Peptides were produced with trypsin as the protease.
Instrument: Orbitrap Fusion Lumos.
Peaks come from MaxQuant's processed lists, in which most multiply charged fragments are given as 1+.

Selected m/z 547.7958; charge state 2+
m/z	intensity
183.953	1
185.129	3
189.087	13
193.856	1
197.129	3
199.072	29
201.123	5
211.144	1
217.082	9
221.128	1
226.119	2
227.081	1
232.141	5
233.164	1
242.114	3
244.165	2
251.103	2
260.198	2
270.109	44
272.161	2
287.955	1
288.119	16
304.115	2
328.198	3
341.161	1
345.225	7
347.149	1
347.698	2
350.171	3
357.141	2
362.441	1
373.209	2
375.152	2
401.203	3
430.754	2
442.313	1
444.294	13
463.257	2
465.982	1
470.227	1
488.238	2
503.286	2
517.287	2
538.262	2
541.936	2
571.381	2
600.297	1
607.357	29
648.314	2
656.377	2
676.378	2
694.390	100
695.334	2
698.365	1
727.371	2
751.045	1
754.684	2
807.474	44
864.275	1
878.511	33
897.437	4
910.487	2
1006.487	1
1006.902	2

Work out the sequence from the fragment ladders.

Precursor (2+) at m/z 547.7958: neutral mass 1093.577 Da.

y ladder as read from the C-terminus, with water plus a proton (19.018) as the base:
y2 232.141: +213.123 = a mass that would fit G + R, or N + V
y3 345.225: +113.084 = L/I
y4 444.294: +99.069 = V
y5 607.357: +163.063 = Y
y6 694.390: +87.033 = S
y7 807.474: +113.084 = L/I
y8 878.511: +71.037 = A
Delta (MH+ - last y): 216.07 = a mass that would fit C + L/I, or D + T, or E + S

We read the b series from the N-terminus, starting from a proton (1.007):
b2 217.082: +216.075 = a mass that would fit C + L/I, or D + T, or E + S
b3 288.119: +71.037 = A
b4 401.203: +113.084 = L/I
b5 488.238: +87.035 = S

Sequence with mass gaps: [216.075 Da]ALSYVL[213.123 Da]. L is written for L/I.

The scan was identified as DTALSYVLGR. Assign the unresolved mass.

- DT: calculated 216.075, observed 216.075
- GR: calculated 213.123, observed 213.123
Calculated mass 1093.577 Da; observed 1093.577 Da.

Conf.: near certain, 99%
Fragment matches: internal AL 185.129, a2+ 189.087, b2-H2O+ 199.072, internal LS 201.123, b2+ 217.082, y2+ 232.141, internal SY 251.103, b3-H2O+ 270.109, internal ALS 272.161, b3+ 288.119, y3-NH3+ 328.198, y3+ 345.225, y6++ 347.698, internal SYV 350.171, a4+ 373.209, b4+ 401.203, y8-H2O++ 430.754, y4+ 444.294, internal LSYV 463.257, b5-H2O+ 470.227, b5+ 488.238, y5+ 607.357, y6-H2O+ 676.378, y6+ 694.390, y7+ 807.474, y8+ 878.511